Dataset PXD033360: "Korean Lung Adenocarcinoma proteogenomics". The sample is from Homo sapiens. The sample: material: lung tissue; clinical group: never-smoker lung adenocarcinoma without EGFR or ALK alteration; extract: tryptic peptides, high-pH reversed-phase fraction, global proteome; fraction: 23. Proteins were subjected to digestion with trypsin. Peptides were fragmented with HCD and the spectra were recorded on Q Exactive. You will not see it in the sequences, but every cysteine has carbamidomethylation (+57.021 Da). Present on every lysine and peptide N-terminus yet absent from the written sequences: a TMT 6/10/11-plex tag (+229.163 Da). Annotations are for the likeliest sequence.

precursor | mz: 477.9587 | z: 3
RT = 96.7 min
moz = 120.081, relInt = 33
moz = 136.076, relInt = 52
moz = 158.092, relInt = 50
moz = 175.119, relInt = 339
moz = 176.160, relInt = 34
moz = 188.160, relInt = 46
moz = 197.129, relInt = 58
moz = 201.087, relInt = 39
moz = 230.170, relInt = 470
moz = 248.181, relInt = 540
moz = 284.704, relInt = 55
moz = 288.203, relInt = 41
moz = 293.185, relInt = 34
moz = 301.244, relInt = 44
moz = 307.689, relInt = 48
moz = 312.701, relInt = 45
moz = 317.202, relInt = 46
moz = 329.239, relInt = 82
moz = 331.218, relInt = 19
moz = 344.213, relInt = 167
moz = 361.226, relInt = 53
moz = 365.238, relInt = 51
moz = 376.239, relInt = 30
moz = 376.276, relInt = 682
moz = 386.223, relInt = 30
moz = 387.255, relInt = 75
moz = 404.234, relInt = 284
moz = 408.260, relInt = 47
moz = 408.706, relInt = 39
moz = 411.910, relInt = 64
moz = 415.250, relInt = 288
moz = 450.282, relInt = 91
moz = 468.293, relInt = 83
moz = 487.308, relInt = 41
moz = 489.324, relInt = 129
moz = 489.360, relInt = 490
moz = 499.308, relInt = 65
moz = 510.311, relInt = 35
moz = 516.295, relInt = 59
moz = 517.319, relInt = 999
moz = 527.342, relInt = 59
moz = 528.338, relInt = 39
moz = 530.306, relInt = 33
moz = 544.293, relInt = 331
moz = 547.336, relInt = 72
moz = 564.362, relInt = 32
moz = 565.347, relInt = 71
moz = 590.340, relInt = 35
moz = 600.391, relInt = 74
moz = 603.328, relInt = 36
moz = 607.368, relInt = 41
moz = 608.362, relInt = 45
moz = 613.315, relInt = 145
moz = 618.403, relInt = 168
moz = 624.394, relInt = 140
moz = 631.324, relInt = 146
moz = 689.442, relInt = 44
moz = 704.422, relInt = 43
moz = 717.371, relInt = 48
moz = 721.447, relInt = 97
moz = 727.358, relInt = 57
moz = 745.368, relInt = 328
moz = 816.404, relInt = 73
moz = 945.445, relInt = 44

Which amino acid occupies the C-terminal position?
Arginine (R)

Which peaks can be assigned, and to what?
y1 +R 175.119 | y2 +R 331.218 | y4 +PV 527.342 | y5 +P 624.394 | y5++ 312.701 | y6 +P 721.447 | y6++ 361.226 | b1 +S 317.202 | b2 +S 404.234 | b3 +L 517.319 | y1-NH3 158.092 | y4-NH3 510.311 | y5-NH3 607.368 | y6-NH3 704.422 | b2-H2O 386.223 | b3-H2O 499.308 | a2 376.239 | a3 489.324 | int(PPVR) 450.282 | int(PPPVR) 547.336 | whole tag 230.170

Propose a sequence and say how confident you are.
SSLPPPPPVRR - confident, 99%

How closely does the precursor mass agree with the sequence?
Theory gives m/z 477.9593; the error is then -1.3 ppm.

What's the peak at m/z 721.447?
m/z 721.447: y6, the last 6 residues (PPPVRR), charge 1+.

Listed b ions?
b1, b2 and b3.